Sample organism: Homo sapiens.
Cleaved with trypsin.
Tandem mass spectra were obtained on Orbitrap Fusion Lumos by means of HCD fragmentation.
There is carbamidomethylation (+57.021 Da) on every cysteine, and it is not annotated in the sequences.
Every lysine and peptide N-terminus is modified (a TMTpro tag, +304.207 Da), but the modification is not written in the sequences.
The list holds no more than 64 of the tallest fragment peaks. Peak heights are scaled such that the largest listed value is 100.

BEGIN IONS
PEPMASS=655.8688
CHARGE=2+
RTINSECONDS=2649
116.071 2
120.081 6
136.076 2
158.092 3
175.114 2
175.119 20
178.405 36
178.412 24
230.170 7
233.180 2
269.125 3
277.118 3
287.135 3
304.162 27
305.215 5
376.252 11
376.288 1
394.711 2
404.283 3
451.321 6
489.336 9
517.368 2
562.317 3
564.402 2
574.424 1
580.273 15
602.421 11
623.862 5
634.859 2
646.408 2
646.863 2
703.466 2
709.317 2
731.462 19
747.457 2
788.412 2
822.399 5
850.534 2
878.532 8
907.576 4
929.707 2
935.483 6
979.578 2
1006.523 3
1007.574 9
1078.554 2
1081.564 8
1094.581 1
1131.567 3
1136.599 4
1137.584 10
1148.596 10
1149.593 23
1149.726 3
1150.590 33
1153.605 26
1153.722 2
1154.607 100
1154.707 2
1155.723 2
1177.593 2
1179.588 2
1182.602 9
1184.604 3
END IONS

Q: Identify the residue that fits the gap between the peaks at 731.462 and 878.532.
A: The gap is 147.070, which matches phenylalanine (F), residue mass 147.068.

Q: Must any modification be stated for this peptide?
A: No modification to report.

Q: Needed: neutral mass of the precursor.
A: The value is 1309.723 Da, the product of (m/z − 1.00728) and 2.

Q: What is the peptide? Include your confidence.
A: ALLEFEER (99%)

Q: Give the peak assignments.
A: y1 = 175.119, y2 = 304.162, y4 = 580.273, y5 = 709.317, y6 = 822.399, y7 = 935.483, b1 = 376.252, b2 = 489.336, b3 = 602.421, b4 = 731.462, b5 = 878.532, b6 = 1007.574, y1-NH3 = 158.092, y2-NH3 = 287.135, a3 = 574.424, a4 = 703.466, a5 = 850.534, a6 = 979.578, precursor-H2O²⁺ = 646.863, immonium F = 120.081, whole tag = 305.215

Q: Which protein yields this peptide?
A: RNA-binding protein 33 (RBM33, Q96EV2), residues 255 to 262.

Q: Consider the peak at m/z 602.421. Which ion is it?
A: That peak, m/z 602.421, is b3: the first 3 residues (ALL), charge 1+.